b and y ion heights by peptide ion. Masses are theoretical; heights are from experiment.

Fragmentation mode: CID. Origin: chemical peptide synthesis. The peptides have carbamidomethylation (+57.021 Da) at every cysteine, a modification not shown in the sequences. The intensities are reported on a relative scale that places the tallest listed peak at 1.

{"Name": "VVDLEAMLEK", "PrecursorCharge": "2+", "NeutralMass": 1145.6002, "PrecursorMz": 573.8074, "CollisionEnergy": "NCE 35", "ions": [[199.144,0.180,"b2"],[276.155,0.070,"y2"],[314.171,0.130,"b3"],[389.239,0.090,"y3"],[417.225,0.020,"y7++"],[427.255,0.080,"b4"],[474.739,0.020,"y8++"],[520.280,0.130,"y4"],[524.273,0.050,"y9++"],[556.298,0.350,"b5"],[591.317,0.200,"y5"],[627.335,0.100,"b6"],[720.360,0.240,"y6"],[758.375,0.080,"b7"],[833.444,0.130,"y7"],[871.459,0.060,"b8"],[948.471,1.000,"y8"],[1000.502,0.060,"b9"],[1047.539,0.040,"y9"]]}

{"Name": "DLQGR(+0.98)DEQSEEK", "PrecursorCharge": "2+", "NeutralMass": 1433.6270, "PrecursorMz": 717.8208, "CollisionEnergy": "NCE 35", "ions": [[229.118,0.080,"b2"],[276.155,0.190,"y2"],[343.659,0.060,"b6++"],[357.177,0.100,"b3"],[375.169,0.030,"y6++"],[405.198,0.090,"y3"],[414.198,0.160,"b4"],[432.683,0.020,"y7++"],[472.209,0.060,"b8++"],[492.230,0.410,"y4"],[511.225,0.010,"y8++"],[515.725,0.040,"b9++"],[539.736,0.270,"y9++"],[571.283,0.270,"b5"],[580.247,0.040,"b10++"],[603.765,0.950,"y10++"],[620.289,0.200,"y5"],[644.768,0.150,"b11++"],[660.307,1.000,"y11++"],[686.310,0.580,"b6"],[749.331,0.220,"y6"],[815.353,0.120,"b7"],[864.358,0.610,"y7"],[943.412,0.280,"b8"],[1021.443,0.100,"y8"],[1030.444,0.140,"b9"],[1078.465,0.590,"y9"],[1159.486,0.460,"b10"],[1206.523,0.030,"y10"],[1288.529,0.370,"b11"]]}

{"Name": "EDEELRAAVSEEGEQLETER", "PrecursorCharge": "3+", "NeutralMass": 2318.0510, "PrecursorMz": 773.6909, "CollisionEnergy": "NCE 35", "ions": [[245.077,0.020,"b2"],[304.162,0.080,"y2"],[324.172,0.010,"y5++"],[374.119,0.030,"b3"],[388.201,0.080,"y6++"],[405.209,0.580,"y3"],[452.722,0.020,"y7++"],[457.714,0.030,"b8++"],[481.233,0.040,"y8++"],[503.162,0.020,"b4"],[507.249,0.140,"b9++"],[534.252,0.800,"y4"],[545.754,0.130,"y9++"],[550.765,0.030,"b10++"],[610.276,0.080,"y10++"],[615.286,0.130,"b11++"],[616.246,0.060,"b5"],[647.336,0.620,"y5"],[653.792,0.400,"y11++"],[679.807,0.380,"b12++"],[703.326,0.200,"y12++"],[708.318,0.110,"b13++"],[738.844,0.280,"y13++"],[836.868,0.550,"b15++"],[843.384,0.120,"b7"],[852.413,0.100,"y15++"],[893.411,0.870,"b16++"],[904.437,0.220,"y7"],[908.955,0.080,"y16++"],[914.421,0.230,"b8"],[957.932,1.000,"b17++"],[961.458,0.580,"y8"],[973.477,0.080,"y17++"],[1008.456,0.100,"b18++"],[1013.490,0.640,"b9"],[1037.998,0.070,"y18++"],[1072.977,0.160,"b19++"],[1090.501,0.220,"y9"],[1095.511,0.030,"y19++"],[1100.522,0.110,"b10"],[1219.544,0.050,"y10"],[1229.564,0.110,"b11"],[1306.576,0.140,"y11"],[1358.607,0.070,"b12"],[1405.644,0.020,"y12"],[1415.629,0.030,"b13"],[1544.671,0.020,"b14"]]}

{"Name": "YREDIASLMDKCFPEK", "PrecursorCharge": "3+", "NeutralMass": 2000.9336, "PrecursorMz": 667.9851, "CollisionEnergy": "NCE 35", "ions": [[225.111,0.010,"b3++"],[260.642,0.020,"y4++"],[276.155,0.050,"y2"],[282.624,0.010,"b4++"],[320.172,0.050,"b2"],[339.166,0.020,"b5++"],[340.657,0.020,"y5++"],[373.208,0.670,"y3"],[374.685,0.040,"b6++"],[404.705,0.610,"y6++"],[418.201,0.080,"b7++"],[449.214,0.030,"b3"],[462.218,0.200,"y7++"],[474.743,0.070,"b8++"],[520.277,0.250,"y4"],[527.738,0.460,"y8++"],[540.263,0.050,"b9++"],[564.241,0.510,"b4"],[584.280,0.330,"y9++"],[597.777,0.030,"b10++"],[627.797,0.270,"y10++"],[661.824,0.490,"b11++"],[663.315,0.120,"y11++"],[677.325,0.270,"b5"],[680.307,0.700,"y5"],[719.857,0.420,"y12++"],[741.839,0.420,"b12++"],[748.362,0.580,"b6"],[777.371,0.160,"y13++"],[808.402,0.370,"y6"],[815.374,0.750,"b13++"],[835.394,0.690,"b7"],[841.892,0.150,"y14++"],[863.900,0.320,"b14++"],[919.942,0.150,"y15++"],[923.429,1.000,"y7"],[928.421,0.960,"b15++"],[948.479,0.860,"b8"],[1054.470,0.700,"y8"],[1079.519,0.440,"b9"],[1167.554,0.060,"y9"],[1194.546,0.570,"b10"],[1254.586,0.050,"y10"],[1322.641,0.060,"b11"],[1629.740,0.020,"b13"]]}

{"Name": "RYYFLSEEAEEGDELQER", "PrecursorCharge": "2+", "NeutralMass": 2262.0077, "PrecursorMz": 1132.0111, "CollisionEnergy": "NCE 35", "ions": [[432.220,0.010,"y3"],[483.235,0.020,"b3"],[545.304,0.180,"y4"],[630.303,0.040,"b4"],[674.347,0.800,"y5"],[743.388,0.070,"b5"],[789.374,0.020,"y6"],[830.420,0.050,"b6"],[846.395,0.320,"y7"],[959.462,0.200,"b7"],[975.438,0.240,"y8"],[1044.955,0.020,"b17++"],[1053.961,0.010,"y17++"],[1088.505,0.310,"b8"],[1104.480,0.050,"y9"],[1159.542,0.070,"b9"],[1175.517,0.290,"y10"],[1288.584,0.290,"b10"],[1304.560,0.200,"y11"],[1417.627,0.360,"b11"],[1433.603,0.050,"y12"],[1474.649,0.040,"b12"],[1520.635,0.110,"y13"],[1589.675,1.000,"b13"],[1633.719,0.050,"y14"],[1718.718,0.170,"b14"],[1780.787,0.040,"y15"],[1831.802,0.060,"b15"],[1943.850,0.060,"y16"],[1959.861,0.030,"b16"]]}

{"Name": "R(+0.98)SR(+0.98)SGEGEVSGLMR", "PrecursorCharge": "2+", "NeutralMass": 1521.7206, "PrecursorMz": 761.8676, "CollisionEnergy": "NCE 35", "ions": [[245.124,0.020,"b2"],[306.159,0.260,"y2"],[396.208,0.010,"y7++"],[402.210,0.090,"b3"],[419.243,0.070,"y3"],[424.718,0.010,"y8++"],[431.188,0.020,"b8++"],[476.265,0.540,"y4"],[489.242,0.050,"b4"],[546.263,0.020,"b5"],[561.266,0.020,"y11++"],[563.297,1.000,"y5"],[639.809,0.200,"y12++"],[662.365,0.540,"y6"],[674.812,0.110,"b13++"],[675.306,0.080,"b6"],[683.325,0.380,"y13++"],[732.327,0.300,"b7"],[791.408,0.120,"y7"],[848.429,0.830,"y8"],[861.370,0.050,"b8"],[960.438,0.160,"b9"],[977.472,0.160,"y9"],[1034.494,0.500,"y10"],[1047.470,0.050,"b10"],[1104.492,0.040,"b11"],[1121.526,0.850,"y11"],[1217.576,0.060,"b12"],[1278.611,0.100,"y12"],[1348.616,0.070,"b13"],[1365.643,0.020,"y13"]]}

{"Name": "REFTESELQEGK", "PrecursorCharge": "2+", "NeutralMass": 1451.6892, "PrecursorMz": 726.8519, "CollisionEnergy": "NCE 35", "ions": [[204.134,0.020,"y2"],[286.151,0.030,"b2"],[333.177,0.190,"y3"],[395.701,0.020,"y7++"],[433.219,0.090,"b3"],[440.196,0.050,"b7++"],[461.235,0.070,"y4"],[496.738,0.030,"b8++"],[534.267,0.070,"b4"],[560.767,0.010,"b9++"],[574.320,0.330,"y5"],[584.280,0.020,"y10++"],[625.288,0.070,"b10++"],[653.799,0.020,"b11++"],[663.310,0.380,"b5"],[703.362,0.140,"y6"],[750.342,0.180,"b6"],[790.394,0.210,"y7"],[879.384,0.910,"b7"],[919.437,0.080,"y8"],[992.468,0.660,"b8"],[1020.484,0.080,"y9"],[1120.527,0.930,"b9"],[1167.553,0.040,"y10"],[1249.570,1.000,"b10"],[1296.595,0.070,"y11"],[1306.591,0.360,"b11"]]}

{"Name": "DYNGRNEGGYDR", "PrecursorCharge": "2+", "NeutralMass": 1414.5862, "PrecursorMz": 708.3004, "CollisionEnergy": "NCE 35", "ions": [[510.231,0.010,"y4"],[512.234,0.030,"y9++"],[567.252,0.160,"y5"],[569.255,0.020,"y10++"],[606.263,0.020,"b5"],[650.787,1.000,"y11++"],[696.295,0.020,"y6"],[720.306,0.010,"b6"],[810.338,0.060,"y7"],[849.349,0.100,"b7"],[906.370,0.010,"b8"],[963.391,0.030,"b9"],[1126.455,0.070,"b10"],[1241.482,0.180,"b11"]]}

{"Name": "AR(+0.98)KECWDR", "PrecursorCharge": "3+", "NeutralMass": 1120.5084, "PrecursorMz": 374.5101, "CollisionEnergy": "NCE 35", "ions": [[115.068,0.020,"b2++"],[175.119,0.210,"y1"],[229.130,0.040,"b2"],[238.616,0.020,"y3++"],[290.146,0.170,"y2"],[318.632,0.050,"y4++"],[323.652,0.020,"b5++"],[357.224,0.030,"b3"],[383.153,0.010,"y5++"],[416.692,0.010,"b6++"],[447.200,1.000,"y6++"],[474.206,0.160,"b7++"],[476.225,0.180,"y3"],[486.267,0.020,"b4"],[525.743,0.130,"y7++"],[765.298,0.020,"y5"]]}

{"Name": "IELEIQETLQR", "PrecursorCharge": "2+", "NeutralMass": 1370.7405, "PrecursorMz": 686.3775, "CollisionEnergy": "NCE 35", "ions": [[243.134,0.320,"b2"],[303.178,0.180,"y2"],[323.680,0.020,"y5++"],[356.218,0.200,"b3"],[416.262,0.340,"y3"],[444.251,0.040,"y7++"],[485.261,0.390,"b4"],[508.772,0.020,"y8++"],[517.309,0.440,"y4"],[565.314,0.600,"y9++"],[598.345,0.410,"b5"],[629.836,0.090,"y10++"],[646.352,0.500,"y5"],[726.403,0.220,"b6"],[774.410,1.000,"y6"],[855.446,0.250,"b7"],[887.495,0.650,"y7"],[956.494,0.260,"b8"],[1016.537,0.390,"y8"],[1069.578,0.140,"b9"],[1129.621,0.580,"y9"],[1197.636,0.220,"b10"],[1258.664,0.030,"y10"]]}

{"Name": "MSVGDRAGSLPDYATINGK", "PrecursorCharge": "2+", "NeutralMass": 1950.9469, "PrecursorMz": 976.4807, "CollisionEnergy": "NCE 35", "ions": [[318.148,0.140,"b3"],[431.261,0.080,"y4"],[532.309,0.210,"y5"],[593.780,0.030,"b12++"],[603.346,0.100,"y6"],[646.298,0.110,"b6"],[675.311,0.030,"b13++"],[717.335,0.060,"b7"],[731.886,0.360,"y14++"],[761.354,0.030,"b15++"],[766.409,0.730,"y7"],[774.356,0.090,"b8"],[817.910,0.090,"y16++"],[861.388,0.190,"b9"],[867.444,0.060,"y17++"],[874.917,0.010,"b17++"],[881.436,0.090,"y8"],[903.428,0.060,"b18++"],[1071.525,0.060,"b11"],[1091.573,0.110,"y10"],[1178.605,0.030,"y11"],[1186.552,1.000,"b12"],[1235.627,0.090,"y12"],[1306.664,0.130,"y13"],[1349.615,0.220,"b13"],[1420.653,0.470,"b14"],[1462.765,0.030,"y14"],[1521.700,0.120,"b15"],[1634.813,0.380,"y16"],[1748.827,0.120,"b17"],[1805.849,0.020,"b18"]]}

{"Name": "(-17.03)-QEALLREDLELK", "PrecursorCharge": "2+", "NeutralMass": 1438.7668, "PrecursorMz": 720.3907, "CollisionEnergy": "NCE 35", "ions": [[260.197,0.180,"y2"],[312.119,0.010,"b3"],[389.239,0.020,"y3"],[425.203,0.040,"b4"],[502.324,0.280,"y4"],[508.293,0.010,"y8++"],[538.287,0.010,"b5"],[590.796,0.010,"b10++"],[600.353,0.090,"y10++"],[617.350,0.040,"y5"],[647.338,0.010,"b11++"],[694.388,0.030,"b6"],[746.393,0.030,"y6"],[823.431,0.060,"b7"],[902.494,0.030,"y7"],[938.458,0.630,"b8"],[1015.578,0.020,"y8"],[1051.542,0.170,"b9"],[1180.584,1.000,"b10"],[1293.668,0.410,"b11"]]}